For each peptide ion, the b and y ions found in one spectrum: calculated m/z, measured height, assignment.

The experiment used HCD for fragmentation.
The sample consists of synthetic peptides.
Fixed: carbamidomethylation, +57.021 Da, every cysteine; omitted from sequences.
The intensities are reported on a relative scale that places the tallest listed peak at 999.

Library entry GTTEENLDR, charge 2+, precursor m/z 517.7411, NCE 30
159.076;180 = b2,
175.119;300 = y1,
260.124;20 = b3,
290.146;180 = y2,
323.661;10 = y5^2+,
388.183;30 = y6^2+,
389.167;10 = b4,
403.230;130 = y3,
438.707;190 = y7^2+,
489.230;30 = y8^2+,
646.315;999 = y5,
775.358;679 = y6,
876.406;619 = y7

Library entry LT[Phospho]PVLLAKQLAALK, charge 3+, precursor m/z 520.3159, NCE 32
147.113;280 = y1,
260.197;180 = y2,
295.105;280 = b2,
331.234;140 = y3,
386.258;50 = y7^2+,
402.271;120 = y4,
421.777;50 = y8^2+,
478.319;130 = y9^2+,
515.355;140 = y5,
534.861;400 = y10^2+,
584.395;220 = y11^2+,
632.921;999 = y12^2+,
643.414;300 = y6,
771.509;170 = y7,
842.546;400 = y8,
955.630;290 = y9,
1068.714;320 = y10,
1167.782;60 = y11

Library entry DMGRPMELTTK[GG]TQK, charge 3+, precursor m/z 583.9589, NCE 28
147.113;90 = y1,
247.075;80 = b2,
275.171;40 = y2,
309.682;10 = y4^2+,
344.649;10 = b6^2+,
360.206;100 = y5^2+,
376.219;160 = y3,
409.170;150 = b7^2+,
410.730;110 = y6^2+,
460.197;80 = b4,
465.712;140 = b8^2+,
467.272;60 = y7^2+,
516.236;110 = b9^2+,
531.793;10 = y8^2+,
566.760;10 = b10^2+,
618.357;210 = y4,
645.840;20 = y10^2+,
687.829;10 = b11^2+,
688.291;90 = b6,
719.405;490 = y5,
723.890;60 = y11^2+,
738.353;30 = b12^2+,
752.401;999 = y12^2+,
817.333;629 = b7,
817.921;50 = y13^2+,
820.452;500 = y6,
930.417;280 = b8,
933.536;90 = y7,
1031.465;70 = b9,
1062.579;30 = y8,
1132.513;40 = b10

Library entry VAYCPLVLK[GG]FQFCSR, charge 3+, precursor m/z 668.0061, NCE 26
171.113;150 = b2,
175.119;70 = y1,
262.151;40 = y2,
334.176;80 = b3,
422.182;50 = y3,
494.207;40 = b4,
543.761;60 = y7^2+,
569.250;130 = y4,
600.303;160 = y8^2+,
649.837;80 = y9^2+,
697.309;110 = y5,
704.344;40 = b6,
754.906;999 = y11^2+,
803.412;50 = b7,
834.921;310 = y12^2+,
844.377;220 = y6,
916.453;300 = y13^2+,
951.971;170 = y14^2+,
1086.515;70 = y7,
1199.599;90 = y8,
1298.667;60 = y9

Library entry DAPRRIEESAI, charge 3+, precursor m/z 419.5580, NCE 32
132.102;519 = y1,
187.071;60 = b2,
203.139;30 = y2,
298.667;40 = b5^2+,
355.209;20 = b6^2+,
419.730;240 = b7^2+,
440.225;10 = b4,
484.251;360 = b8^2+,
527.767;999 = b9^2+,
535.801;10 = y9^2+,
563.286;539 = b10^2+

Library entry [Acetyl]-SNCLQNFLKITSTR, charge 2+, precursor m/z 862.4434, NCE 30
175.119;180 = y1,
244.093;80 = b2,
276.167;90 = y2,
363.199;310 = y3,
404.123;679 = b3,
464.246;999 = y4,
517.208;350 = b4,
540.314;70 = y9^2+,
577.330;789 = y5,
604.343;180 = y10^2+,
645.266;90 = b5,
660.885;210 = y11^2+,
705.425;629 = y6,
740.901;290 = y12^2+,
759.309;160 = b6,
797.922;410 = y13^2+,
818.509;519 = y7,
906.377;500 = b7,
965.578;420 = y8,
1019.461;50 = b8,
1079.621;759 = y9,
1207.679;719 = y10,
1260.641;200 = b10,
1320.763;230 = y11,
1361.688;50 = b11,
1480.794;30 = y12

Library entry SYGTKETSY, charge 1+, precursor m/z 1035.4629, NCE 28
251.103;90 = b2,
308.124;90 = b3,
409.172;320 = b4,
537.267;280 = b5,
627.298;420 = y5,
666.309;999 = b6,
728.346;130 = y6,
767.357;829 = b7,
785.368;370 = y7,
854.389;490 = b8,
948.431;70 = y8

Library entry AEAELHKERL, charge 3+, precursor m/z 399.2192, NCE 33
201.087;669 = b2,
288.203;140 = y2,
341.703;999 = y5^2+,
398.245;420 = y6^2+,
417.246;310 = y3,
462.767;100 = y7^2+,
498.285;579 = y8^2+,
545.341;859 = y4,
562.807;120 = y9^2+,
682.399;719 = y5,
795.484;260 = y6,
924.526;60 = y7

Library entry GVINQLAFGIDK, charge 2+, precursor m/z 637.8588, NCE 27
147.113;60 = y1,
157.097;240 = b2,
262.140;300 = y2,
270.181;210 = b3,
375.224;50 = y3,
384.224;90 = b4,
432.245;350 = y4,
446.250;40 = y8^2+,
503.272;110 = y9^2+,
512.283;110 = b5,
559.814;200 = y10^2+,
579.314;440 = y5,
609.348;30 = y11^2+,
625.367;50 = b6,
650.351;829 = y6,
696.404;30 = b7,
763.435;689 = y7,
843.472;20 = b8,
891.493;390 = y8,
900.494;20 = b9,
1005.536;999 = y9,
1013.578;10 = b10,
1118.620;300 = y10,
1128.605;20 = b11

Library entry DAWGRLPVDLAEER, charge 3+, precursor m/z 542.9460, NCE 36
175.119;300 = y1,
187.071;160 = b2,
304.162;430 = y2,
350.182;10 = b6^2+,
373.151;20 = b3,
398.709;20 = b7^2+,
433.204;220 = y3,
464.740;60 = y8^2+,
504.241;529 = y4,
586.273;150 = b5,
599.333;50 = y10^2+,
617.325;639 = y5,
627.844;999 = y11^2+,
699.357;240 = b6,
720.883;929 = y12^2+,
732.352;609 = y6,
756.402;20 = y13^2+,
831.421;90 = y7,
895.478;80 = b8,
928.473;250 = y8,
1010.505;220 = b9,
1041.557;100 = y9,
1123.589;10 = b10

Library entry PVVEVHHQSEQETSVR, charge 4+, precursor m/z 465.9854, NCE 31
175.119;260 = y1,
197.128;360 = b2,
231.637;60 = y4^2+,
274.187;170 = y2,
296.197;110 = b3,
309.500;20 = b8^3+,
338.510;60 = b9^3+,
361.219;789 = y3,
381.524;90 = b10^3+,
399.716;100 = b7^2+,
424.211;60 = b11^3+,
425.239;140 = b4,
446.545;30 = y11^3+,
462.267;999 = y4,
463.746;160 = b8^2+,
507.262;150 = b9^2+,
524.308;60 = b5,
532.254;20 = y9^2+,
571.783;290 = b10^2+,
591.310;470 = y5,
635.812;150 = b11^2+,
661.367;90 = b6,
700.334;50 = b12^2+,
719.368;100 = y6,
798.426;70 = b7,
926.484;20 = b8,
1142.559;20 = b10

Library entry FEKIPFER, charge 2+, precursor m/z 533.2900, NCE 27
175.119;70 = y1,
274.645;10 = y4^2+,
277.118;130 = b2,
395.235;190 = y6^2+,
405.213;120 = b3,
459.756;50 = y7^2+,
518.297;310 = b4,
548.283;999 = y4,
661.367;290 = y5,
789.462;280 = y6,
918.504;30 = y7